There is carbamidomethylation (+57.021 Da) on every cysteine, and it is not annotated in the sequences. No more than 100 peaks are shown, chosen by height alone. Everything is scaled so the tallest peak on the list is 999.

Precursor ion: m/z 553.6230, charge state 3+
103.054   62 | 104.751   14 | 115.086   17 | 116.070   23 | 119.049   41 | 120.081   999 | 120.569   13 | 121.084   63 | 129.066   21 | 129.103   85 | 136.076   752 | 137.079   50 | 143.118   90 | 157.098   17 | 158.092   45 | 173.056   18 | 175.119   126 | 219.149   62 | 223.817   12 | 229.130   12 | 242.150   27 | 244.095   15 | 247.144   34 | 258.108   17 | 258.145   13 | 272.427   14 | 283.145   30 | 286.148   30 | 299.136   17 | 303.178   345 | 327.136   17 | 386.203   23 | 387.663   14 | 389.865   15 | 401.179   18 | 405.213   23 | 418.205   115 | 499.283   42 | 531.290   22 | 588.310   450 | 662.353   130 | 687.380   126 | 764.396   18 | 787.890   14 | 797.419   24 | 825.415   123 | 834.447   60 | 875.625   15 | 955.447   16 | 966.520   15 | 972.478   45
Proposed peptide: KEGALYYFVGIDGAR, 99%
PTMs: none; Elemental formula: C77H115N19O22; Precursor mass error: +0.5 ppm; Backbone bonds with an ion: 11 of 14; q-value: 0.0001; Organism: Cupriavidus necator; Neutral mass: 1657.847 Da; Order not shown by the fragments: K1-E2, G3-A4, G13-A14
Annotation: 120.08 = immonium F, 136.08 = immonium Y, 588.31 = y(6), 303.18 = y(3), 662.35 = b(6), 687.38 = y(7), 175.12 = y(1), 825.42 = b(7), 418.21 = y(4), 129.10 = int(VG-CO), 121.08 = immonium F iso1, 219.15 = int(FV-CO), 834.45 = y(8), 137.08 = immonium Y iso1, 158.09 = y(1)-NH3, 972.48 = b(8), 499.28 = b(5), 247.14 = int(FV), 286.15 = y(3)-NH3, 242.15 = int(GAL), 797.42 = a(7), 405.21 = int(GALY), 386.20 = b(4), 531.29 = y(5), 129.07 = int(GA), 401.18 = y(4)-NH3, 173.06 = int(DG), 258.11 = int(EGA), 327.14 = int(YY), 157.10 = int(VG), 244.10 = int(DGA), 258.15 = b(2), 120.57 = b(2)-H2O++, 229.13 = y(2)-NH3

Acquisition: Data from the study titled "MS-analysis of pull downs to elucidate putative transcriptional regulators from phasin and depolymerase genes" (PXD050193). The sample was sourced from Cupriavidus necator H16. Sample details: strain: Re2058/pCB113 (derived from H16); material: promoter pull-down eluate from crude protein extract; medium: mineral salts medium with canola oil and urea; treatment: promoter DNA pull-down. Protease for the digest: trypsin. The data come from Q Exactive HF. Processing: isotope clusters collapsed and converted to charge 1; other peaks left as measured.